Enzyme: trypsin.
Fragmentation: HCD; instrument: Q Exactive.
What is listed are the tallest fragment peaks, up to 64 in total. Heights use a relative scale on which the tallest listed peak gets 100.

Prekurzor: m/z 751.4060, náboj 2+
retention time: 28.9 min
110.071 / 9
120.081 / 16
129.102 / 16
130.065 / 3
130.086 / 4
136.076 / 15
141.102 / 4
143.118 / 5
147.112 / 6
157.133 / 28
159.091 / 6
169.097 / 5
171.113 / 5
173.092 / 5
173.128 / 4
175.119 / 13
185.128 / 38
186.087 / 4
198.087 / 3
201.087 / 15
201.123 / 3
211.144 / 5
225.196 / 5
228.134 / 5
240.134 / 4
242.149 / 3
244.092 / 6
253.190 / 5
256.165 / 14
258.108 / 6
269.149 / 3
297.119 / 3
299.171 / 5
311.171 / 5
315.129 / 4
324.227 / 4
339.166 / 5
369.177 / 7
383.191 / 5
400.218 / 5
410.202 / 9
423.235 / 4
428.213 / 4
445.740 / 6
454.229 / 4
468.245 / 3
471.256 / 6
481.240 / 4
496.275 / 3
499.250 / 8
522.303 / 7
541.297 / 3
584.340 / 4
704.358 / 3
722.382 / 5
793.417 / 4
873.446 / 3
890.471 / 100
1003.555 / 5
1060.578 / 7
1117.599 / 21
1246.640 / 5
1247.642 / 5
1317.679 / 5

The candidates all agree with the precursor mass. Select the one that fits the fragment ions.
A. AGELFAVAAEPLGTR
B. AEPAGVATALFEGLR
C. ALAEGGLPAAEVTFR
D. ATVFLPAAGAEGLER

C: ALAEGGLPAAEVTFR.

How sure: confident
Interpreted peaks: [(175.119, "y1"), (423.235, "y3"), (522.303, "y4"), (722.382, "y6"), (793.417, "y7"), (890.471, "y8"), (445.740, "y8(2+)"), (1003.555, "y9"), (1060.578, "y10"), (1117.599, "y11"), (1246.640, "y12"), (1317.679, "y13"), (185.128, "b2"), (256.165, "b3"), (499.250, "b6"), (873.446, "y8-NH3"), (481.240, "b6-H2O"), (157.133, "a2"), (471.256, "a6"), (141.102, "int PA-CO"), (143.118, "int GL-CO"), (169.097, "int PA"), (171.113, "int GL"), (173.092, "int AE-CO"), (173.128, "int VT-CO"), (201.087, "int AE"), (201.123, "int VT"), (211.144, "int LP"), (228.134, "int GGL"), (240.134, "int PAA"), (244.092, "int EGG"), (258.108, "int AEG"), (315.129, "int AEGG"), (369.177, "int PAAE"), (468.245, "int PAAEV"), (120.081, "immonium F"), (1247.642, "y12+i")]